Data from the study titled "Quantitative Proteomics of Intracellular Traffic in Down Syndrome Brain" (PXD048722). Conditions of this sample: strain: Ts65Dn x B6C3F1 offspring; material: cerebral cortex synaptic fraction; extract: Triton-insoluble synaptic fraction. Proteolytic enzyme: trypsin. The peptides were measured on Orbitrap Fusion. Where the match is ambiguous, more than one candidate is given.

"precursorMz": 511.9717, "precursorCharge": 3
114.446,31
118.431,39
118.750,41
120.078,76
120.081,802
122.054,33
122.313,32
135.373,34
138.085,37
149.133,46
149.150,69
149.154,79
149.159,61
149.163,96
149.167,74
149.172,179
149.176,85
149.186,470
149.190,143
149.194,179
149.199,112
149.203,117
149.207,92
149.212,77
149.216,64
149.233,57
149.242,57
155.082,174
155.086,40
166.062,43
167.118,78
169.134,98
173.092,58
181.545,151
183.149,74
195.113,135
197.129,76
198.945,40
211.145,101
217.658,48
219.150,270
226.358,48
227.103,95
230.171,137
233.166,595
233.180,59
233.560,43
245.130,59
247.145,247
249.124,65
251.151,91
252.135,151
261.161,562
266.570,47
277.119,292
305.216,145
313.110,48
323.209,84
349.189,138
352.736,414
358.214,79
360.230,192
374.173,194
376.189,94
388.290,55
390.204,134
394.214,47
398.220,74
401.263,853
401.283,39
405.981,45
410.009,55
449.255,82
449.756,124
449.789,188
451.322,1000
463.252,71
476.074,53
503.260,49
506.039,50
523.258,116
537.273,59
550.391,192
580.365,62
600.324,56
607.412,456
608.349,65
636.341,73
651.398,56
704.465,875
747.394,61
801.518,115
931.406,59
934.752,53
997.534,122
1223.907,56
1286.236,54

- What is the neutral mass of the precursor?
  The m/z less the proton mass (1.00728), all multiplied by 3, is 1532.893 Da.

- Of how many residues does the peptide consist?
  11 amino acid residues.

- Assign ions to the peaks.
  y1 at 451.322, y2 at 550.391, y3 at 607.412, y4 at 704.465, y4^2 at 352.736, y5 at 801.518, y5^2 at 401.263, y6^2 at 449.789, b2 at 261.161, b3 at 360.230, b5 at 636.341, a2 at 233.166, a5 at 608.349, PG internal at 155.082, PP-CO internal at 167.118, PP internal at 195.113, FV-CO internal at 219.150, EP internal at 227.103, FV internal at 247.145, FE-CO internal at 249.124, PPG internal at 252.135, FE internal at 277.119, PPPG internal at 349.189, FEP internal at 374.173, VFE internal at 376.189, FVF internal at 394.214, FVFE internal at 523.258, Imm-F at 120.081, whole tag at 305.216

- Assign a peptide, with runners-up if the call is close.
  IFVFEPPPGVK(+304.21) (confident)

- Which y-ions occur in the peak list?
  y1, y2, y3, y4, y5 and y6.

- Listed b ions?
  b2, b3 and b5.

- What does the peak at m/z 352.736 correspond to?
  m/z 352.736 is identified as y4^2, representing the last 4 residues (PGVK), charge 2+.